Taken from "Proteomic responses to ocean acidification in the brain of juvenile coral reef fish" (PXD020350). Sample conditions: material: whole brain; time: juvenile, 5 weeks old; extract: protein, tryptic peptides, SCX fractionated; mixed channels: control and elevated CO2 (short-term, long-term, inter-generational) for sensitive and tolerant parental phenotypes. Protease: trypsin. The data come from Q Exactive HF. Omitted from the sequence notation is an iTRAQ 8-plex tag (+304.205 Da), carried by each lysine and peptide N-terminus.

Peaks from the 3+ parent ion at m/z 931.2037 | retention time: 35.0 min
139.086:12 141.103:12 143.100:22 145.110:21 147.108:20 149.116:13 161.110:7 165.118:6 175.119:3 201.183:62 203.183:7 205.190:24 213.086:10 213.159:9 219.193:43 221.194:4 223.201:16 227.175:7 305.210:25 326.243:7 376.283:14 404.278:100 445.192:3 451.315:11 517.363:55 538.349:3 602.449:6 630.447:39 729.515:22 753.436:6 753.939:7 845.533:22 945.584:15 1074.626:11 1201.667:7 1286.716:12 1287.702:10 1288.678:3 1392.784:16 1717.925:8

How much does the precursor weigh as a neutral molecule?
It is 2790.589 Da, since (m/z − 1.00728) × 3 gives that value.

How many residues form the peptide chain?
19 amino acid residues.

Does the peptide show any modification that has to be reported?
No, nothing to report.

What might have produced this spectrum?
VLIVTDEPDLPYMRPPLSK [secure]

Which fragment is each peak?
213.086 [internal-PD]; 213.159 [internal-IV]; 227.175 [internal-LI]; 305.210 [intact tag]; 326.243 [internal-LIV]; 376.283 [a1]; 404.278 [b1]; 445.192 [internal-VTDE]; 451.315 [y1]; 517.363 [b2]; 538.349 [y2]; 602.449 [a3]; 630.447 [b3]; 729.515 [b4]; 753.436 [y10++]; 753.939 [y10++ iso1]; 845.533 [y5]; 945.584 [b6]; 1074.626 [b7]; 1286.716 [b9]; 1392.784 [y9]; 1717.925 [y12]

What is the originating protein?
Apoptosis-inducing factor 1, mitochondrial (A0A3Q1GW62), residues 205 to 223.

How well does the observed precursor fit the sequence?
m/z calculated: 931.2011. Resulting error: +2.8 ppm.